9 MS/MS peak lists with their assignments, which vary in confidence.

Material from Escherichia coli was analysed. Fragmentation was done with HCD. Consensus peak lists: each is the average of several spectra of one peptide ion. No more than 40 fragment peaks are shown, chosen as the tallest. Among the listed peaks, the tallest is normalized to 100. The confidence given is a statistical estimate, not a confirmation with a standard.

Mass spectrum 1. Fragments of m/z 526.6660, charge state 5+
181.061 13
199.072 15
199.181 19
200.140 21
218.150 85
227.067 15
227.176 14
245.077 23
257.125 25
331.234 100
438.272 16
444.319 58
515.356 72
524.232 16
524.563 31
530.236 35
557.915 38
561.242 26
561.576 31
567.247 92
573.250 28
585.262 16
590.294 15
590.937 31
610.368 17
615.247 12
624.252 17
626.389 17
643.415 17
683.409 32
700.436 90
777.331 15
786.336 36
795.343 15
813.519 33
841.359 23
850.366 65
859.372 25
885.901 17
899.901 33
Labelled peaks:
218.150  y2
331.234  y3
444.319  y4
515.356  y5
643.415  y6
700.436  y7
813.519  y8
795.343  b13++
859.372  b14++
573.250  b14+++
200.140  y2-H2O
626.389  y6-NH3
683.409  y7-NH3
786.336  b13-H2O++
850.366  b14-H2O++
899.901  b15-H2O++
199.181  int(LL-CO)
227.067  int(ED-H2O)
227.176  int(LL)
245.077  int(ED)
257.125  int(GQA)
Matches:
1. REDLLH[Phospho]GGAH[Phospho]KTNQVLGQALLAK, 90%

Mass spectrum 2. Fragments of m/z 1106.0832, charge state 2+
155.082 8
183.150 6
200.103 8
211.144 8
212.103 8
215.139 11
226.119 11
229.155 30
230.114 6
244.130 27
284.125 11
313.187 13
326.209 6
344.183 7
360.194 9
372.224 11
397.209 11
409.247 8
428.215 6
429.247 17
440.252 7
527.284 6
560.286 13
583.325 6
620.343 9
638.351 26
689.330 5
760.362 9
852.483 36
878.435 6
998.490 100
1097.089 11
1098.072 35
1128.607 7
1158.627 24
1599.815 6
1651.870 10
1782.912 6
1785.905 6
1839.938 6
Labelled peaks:
372.224  y3
429.247  y4
560.286  y5
689.330  y6
760.362  y7
1128.607  y10
1599.815  y14
1785.905  y15
200.103  b2
313.187  b3
1651.870  b14
1782.912  b15
1839.938  b16
409.247  b4-NH3
1097.089  precursor-H2O++
Matches:
1. QAILWQDLDRVLAEMGPQK, 99%

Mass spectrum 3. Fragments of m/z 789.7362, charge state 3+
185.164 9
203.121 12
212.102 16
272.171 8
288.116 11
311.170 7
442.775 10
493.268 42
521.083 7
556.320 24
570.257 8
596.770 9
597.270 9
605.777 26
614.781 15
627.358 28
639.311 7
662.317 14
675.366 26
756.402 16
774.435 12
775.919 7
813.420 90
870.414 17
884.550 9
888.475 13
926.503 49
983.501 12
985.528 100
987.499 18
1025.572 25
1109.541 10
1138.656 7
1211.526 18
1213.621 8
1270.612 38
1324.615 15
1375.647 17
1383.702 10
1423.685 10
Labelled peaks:
272.171  y2
556.320  y5
627.358  y6
756.402  y7
813.420  y8
926.503  y9
1025.572  y10
1138.656  y11
1211.526  b12-H2O
1324.615  b13-H2O
1423.685  b14-H2O
212.102  int(NP)
288.116  int(DAT)
Matches:
1. Q[Deamidated]GFELDATHGTAIVLGEAGINPR, 90%

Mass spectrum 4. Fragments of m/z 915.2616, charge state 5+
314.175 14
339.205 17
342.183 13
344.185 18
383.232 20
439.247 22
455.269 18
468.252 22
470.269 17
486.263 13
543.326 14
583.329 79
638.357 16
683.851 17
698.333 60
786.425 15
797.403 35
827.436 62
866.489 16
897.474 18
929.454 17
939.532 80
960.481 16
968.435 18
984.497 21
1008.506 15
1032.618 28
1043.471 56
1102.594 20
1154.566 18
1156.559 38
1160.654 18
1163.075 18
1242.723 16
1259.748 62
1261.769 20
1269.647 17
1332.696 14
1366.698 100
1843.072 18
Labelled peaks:
698.333  y5
797.403  y6
1043.471  y8
1156.559  y9
1269.647  y10
1366.698  y11
683.851  y11++
960.481  b17++
1163.075  b20++
1008.506  b18-NH3++
1154.566  b20-NH3++
314.175  int(LAE)
339.205  int(QPL)
468.252  int(EQPL)
Matches:
1. QALKNYFAQLNGQDVNDLYELVLAEVEQPLLDMVMQYTR, 60%
2. something unlisted, 40%

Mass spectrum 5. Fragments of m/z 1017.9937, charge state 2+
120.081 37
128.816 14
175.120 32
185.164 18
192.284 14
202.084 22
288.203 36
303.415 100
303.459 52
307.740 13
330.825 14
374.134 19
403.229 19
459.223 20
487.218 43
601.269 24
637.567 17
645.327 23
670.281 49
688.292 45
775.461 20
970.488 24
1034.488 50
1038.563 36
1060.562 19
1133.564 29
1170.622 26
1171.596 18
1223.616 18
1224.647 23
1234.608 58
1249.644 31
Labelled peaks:
175.120  y1
288.203  y2
403.229  y3
645.327  y5
1034.488  y8
1133.564  y9
1234.608  y10
374.134  b3
487.218  b4
601.269  b5
688.292  b6
970.488  y8-CH4SO
1170.622  y10-CH4SO
670.281  b6-H2O
459.223  a4
202.084  int(NS)
120.081  imm. F
Matches:
1. Q[Gln->pyro-Glu]DFLNSLTVEM[Oxidation]LNQDLR, 99%

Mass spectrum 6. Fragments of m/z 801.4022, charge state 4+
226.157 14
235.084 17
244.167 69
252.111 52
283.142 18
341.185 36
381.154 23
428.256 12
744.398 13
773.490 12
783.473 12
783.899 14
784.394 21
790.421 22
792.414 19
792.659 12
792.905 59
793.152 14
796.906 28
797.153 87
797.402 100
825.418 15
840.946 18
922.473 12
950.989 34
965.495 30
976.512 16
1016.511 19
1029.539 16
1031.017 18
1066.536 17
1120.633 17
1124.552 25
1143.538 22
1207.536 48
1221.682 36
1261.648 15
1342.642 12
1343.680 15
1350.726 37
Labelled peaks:
244.167  y2
1343.680  y13
790.421  y15++
840.946  y16++
922.473  y17++
950.989  y18++
1016.511  y19++
1124.552  y21++
825.418  y23+++
226.157  y2-H2O
1342.642  b13-NH3
796.906  precursor-H2O++++
797.153  precursor-NH3++++
428.256  int(KDIA)
797.402  precursor-NH3++++ iso1
Matches:
1. QSGQAKEILSEMGYTHVENAGGLKDIAMPK, 90%

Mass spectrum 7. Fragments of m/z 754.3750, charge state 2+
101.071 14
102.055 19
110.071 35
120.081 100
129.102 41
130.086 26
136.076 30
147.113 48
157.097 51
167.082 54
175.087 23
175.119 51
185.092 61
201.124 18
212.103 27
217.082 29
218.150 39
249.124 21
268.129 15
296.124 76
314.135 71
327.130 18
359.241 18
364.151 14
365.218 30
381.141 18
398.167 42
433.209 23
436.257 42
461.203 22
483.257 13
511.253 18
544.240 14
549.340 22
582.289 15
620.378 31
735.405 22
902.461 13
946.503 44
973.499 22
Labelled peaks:
147.113  y1
218.150  y2
365.218  y3
436.257  y4
549.340  y5
620.378  y6
735.405  y7
946.503  y9
185.092  b2
314.135  b3
461.203  b4
129.102  y1-H2O
130.086  y1-NH3
201.124  y2-NH3
167.082  b2-H2O
296.124  b3-H2O
544.240  b5-H2O
157.097  a2
433.209  a4
212.103  int(PN)
217.082  int(SE)
249.124  int(FT)
327.130  int(PNN[Deamidated])
364.151  int(SEF)
398.167  int(PNN[Deamidated]A)
511.253  int(PNN[Deamidated]AI)
582.289  int(PNN[Deamidated]AIA)
102.055  imm. E
120.081  imm. F
Matches:
1. PSEFTPNN[Deamidated]AIAFAK, 90%
2. PSEFTPN[Deamidated]NAIAFAK, 5%
The peaks do not settle the modification site.

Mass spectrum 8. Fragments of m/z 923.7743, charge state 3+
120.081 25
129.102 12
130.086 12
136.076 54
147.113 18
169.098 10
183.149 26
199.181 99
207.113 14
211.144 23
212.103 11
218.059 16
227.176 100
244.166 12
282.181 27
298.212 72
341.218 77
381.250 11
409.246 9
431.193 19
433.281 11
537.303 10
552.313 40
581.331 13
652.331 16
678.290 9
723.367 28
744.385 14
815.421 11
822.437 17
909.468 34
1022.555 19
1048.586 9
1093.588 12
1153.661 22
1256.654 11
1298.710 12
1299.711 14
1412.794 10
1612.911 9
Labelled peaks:
744.385  y6
815.421  y7
1256.654  y12
1022.555  y20++
136.076  imm. Y
Matches:
1. Q[Gln->pyro-Glu]YHEANNMTDALAALSAAVAAQLPC[Carbamidomethyl]R, 60%
2. TIVSDGKPQTDNDTGMISYKDANGNK, 15%
3. something unlisted, 25%

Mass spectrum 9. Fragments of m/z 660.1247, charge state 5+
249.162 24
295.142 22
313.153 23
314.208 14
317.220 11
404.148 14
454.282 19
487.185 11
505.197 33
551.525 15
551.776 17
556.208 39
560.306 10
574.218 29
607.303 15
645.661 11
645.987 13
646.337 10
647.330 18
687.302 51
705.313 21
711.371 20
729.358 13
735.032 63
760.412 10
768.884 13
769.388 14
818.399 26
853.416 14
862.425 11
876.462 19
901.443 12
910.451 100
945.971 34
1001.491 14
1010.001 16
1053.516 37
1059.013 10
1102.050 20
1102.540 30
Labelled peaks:
317.220  y3
454.282  y4
711.371  y11++
768.884  y12++
910.451  y14++
607.303  y14+++
945.971  y15++
1010.001  y16++
1053.516  y17++
1102.050  y18++
735.032  y18+++
404.148  b3
505.197  b4
705.313  b6
818.399  b7
853.416  y13-NH3++
901.443  y14-H2O++
1001.491  y16-NH3++
487.185  b4-H2O
574.218  b5-H2O
687.302  b6-H2O
295.142  int(PSQ-H2O)
313.153  int(PSQ)
314.208  int(SLL)
769.388  y12++ iso1
1102.540  y18++ iso1
Matches:
1. Q[Gln->pyro-Glu]EYTSLLYIPSQAPWDMWNRDHKHGLK, 99%